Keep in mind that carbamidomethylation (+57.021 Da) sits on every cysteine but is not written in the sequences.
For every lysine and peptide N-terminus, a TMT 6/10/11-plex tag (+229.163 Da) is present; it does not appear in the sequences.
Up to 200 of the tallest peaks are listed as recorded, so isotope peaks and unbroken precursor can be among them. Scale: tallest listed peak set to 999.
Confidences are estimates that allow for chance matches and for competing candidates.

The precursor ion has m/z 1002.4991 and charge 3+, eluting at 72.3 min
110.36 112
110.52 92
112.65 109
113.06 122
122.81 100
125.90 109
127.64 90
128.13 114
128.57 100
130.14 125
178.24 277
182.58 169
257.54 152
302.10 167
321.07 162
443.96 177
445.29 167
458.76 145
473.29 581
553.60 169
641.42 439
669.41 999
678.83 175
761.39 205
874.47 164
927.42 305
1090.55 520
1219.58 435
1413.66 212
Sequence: ATAPVPTVGEGYGYGHESELSQASAAAR (90%)
Modified residues: only the fixed ones
Calculated mass: 3004.4729 Da
Precursor error: +0.8 ppm
Explained intensity: 66%
Organism: Felis catus
Neutral mass: 3004.475 Da
Labelled peaks: 669.41 [b5], 473.29 [b3], 1090.55 [y11], 641.42 [a5], 1219.58 [y12], 927.42 [y18 2+], 1413.66 [y14], 761.39 [y8], 678.83 [y13 2+], 445.29 [a3], 874.47 [y9], 130.14 [reporter], 128.13 [reporter]

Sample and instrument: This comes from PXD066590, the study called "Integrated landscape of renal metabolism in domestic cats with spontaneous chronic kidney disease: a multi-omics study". Derived from Felis catus. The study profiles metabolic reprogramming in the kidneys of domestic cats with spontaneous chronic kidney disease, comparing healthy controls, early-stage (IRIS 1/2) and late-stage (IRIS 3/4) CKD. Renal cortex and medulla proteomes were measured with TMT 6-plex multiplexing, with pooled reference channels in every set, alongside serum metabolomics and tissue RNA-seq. Digestion of the proteins employed trypsin. What were the spectra measured on? Orbitrap Fusion Lumos.